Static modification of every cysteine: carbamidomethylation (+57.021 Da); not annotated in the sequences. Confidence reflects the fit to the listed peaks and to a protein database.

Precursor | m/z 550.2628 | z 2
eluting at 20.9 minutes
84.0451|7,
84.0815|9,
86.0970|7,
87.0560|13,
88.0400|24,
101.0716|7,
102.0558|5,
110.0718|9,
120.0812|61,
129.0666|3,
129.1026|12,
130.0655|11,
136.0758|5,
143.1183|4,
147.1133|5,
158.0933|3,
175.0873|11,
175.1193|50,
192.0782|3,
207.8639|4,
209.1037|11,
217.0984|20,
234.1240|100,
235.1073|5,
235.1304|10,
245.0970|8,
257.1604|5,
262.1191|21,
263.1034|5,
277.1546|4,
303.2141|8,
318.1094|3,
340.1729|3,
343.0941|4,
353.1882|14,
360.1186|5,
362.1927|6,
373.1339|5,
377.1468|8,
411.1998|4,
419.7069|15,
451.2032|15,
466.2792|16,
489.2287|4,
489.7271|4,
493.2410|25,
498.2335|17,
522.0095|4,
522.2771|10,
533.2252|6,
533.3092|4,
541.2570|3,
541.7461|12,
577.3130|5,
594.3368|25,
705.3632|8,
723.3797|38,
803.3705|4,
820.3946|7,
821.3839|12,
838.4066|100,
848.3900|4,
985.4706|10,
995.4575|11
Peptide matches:
1. NFDEQYKR: high, 99%
Modified residues: none; Theoretical neutral mass: 1098.5094 Da; Precursor mass error: +1.5 ppm; Intensity explained: 74%; Residues the ladder does not order: none
Assigned peaks:
  838.4066 y6+
  234.1240 a2+
  120.0812 F immonium
  175.1193 y1+
  723.3797 y5+
  594.3368 y4+
  493.2410 y7++
  88.0400 D immonium
  262.1191 b2+
  466.2792 y3+
  419.7069 y6++
  353.1882 y5-H2O++
  87.0560 a1+
  821.3839 y6-NH3+
  541.7461 parent-NH3++
  985.4706 y7+
  84.0815 K-NH3 immonium
  303.2141 y2+
  705.3632 y5-H2O+
  377.1468 b3+
  820.3946 y6-H2O+
  84.0451 E-H2O immonium
  101.0716 Q immonium
  362.1927 y5++
  136.0758 Y immonium
  102.0558 E immonium
  235.1073 int(FD-CO)
  577.3130 y4-NH3+
  263.1034 int(FD)
  373.1339 int(DEQ)
  360.1186 b3-NH3+
  541.2570 parent-H2O++
  158.0933 y1-NH3+

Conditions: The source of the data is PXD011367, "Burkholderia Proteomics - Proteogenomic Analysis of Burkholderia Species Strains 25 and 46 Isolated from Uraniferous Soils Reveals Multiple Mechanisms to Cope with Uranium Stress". The sample was prepared from Burkholderia sp. H5.7(2011). Conditions of this sample: strain: SRS-46; genome: SAMN08567954; material: cells; treatment: untreated (no uranium); dose: 0 µM uranium; time: 1 day; medium: 4 M medium with 0.04% yeast extract. The peptides result from digestion with trypsin. Recorded on Q Exactive.